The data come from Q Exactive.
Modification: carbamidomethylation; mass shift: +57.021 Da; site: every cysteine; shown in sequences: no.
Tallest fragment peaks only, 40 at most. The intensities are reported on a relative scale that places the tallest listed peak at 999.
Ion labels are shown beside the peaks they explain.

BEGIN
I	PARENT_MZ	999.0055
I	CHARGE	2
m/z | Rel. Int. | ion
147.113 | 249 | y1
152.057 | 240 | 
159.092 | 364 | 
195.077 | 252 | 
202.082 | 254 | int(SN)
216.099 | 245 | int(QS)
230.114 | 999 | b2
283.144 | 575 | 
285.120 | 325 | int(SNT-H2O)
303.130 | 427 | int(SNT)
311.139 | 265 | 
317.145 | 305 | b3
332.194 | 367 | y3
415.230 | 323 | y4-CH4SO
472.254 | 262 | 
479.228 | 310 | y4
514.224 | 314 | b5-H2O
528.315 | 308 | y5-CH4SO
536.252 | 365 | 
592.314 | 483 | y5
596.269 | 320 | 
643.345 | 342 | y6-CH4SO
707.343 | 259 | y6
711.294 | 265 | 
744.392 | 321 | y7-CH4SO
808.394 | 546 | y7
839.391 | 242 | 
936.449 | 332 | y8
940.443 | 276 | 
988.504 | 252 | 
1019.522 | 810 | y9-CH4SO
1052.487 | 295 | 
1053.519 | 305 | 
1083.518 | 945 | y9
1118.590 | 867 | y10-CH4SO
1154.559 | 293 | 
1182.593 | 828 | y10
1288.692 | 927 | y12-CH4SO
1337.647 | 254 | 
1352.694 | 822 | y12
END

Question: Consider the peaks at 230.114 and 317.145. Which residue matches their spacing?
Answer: Here the gap is 87.031, a match for serine (S) with its residue mass of 87.032.

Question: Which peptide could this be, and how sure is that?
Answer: TQSNTLGIVFQTDLM[+15.9949]GQK 0.99

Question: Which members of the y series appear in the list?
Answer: y1, y3, y4, y5, y6, y7, y8, y9, y10 and y12.

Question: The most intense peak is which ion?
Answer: At m/z 230.114: b2, corresponding to the first 2 residues (TQ), charge 1+.

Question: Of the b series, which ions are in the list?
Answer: b2 and b3.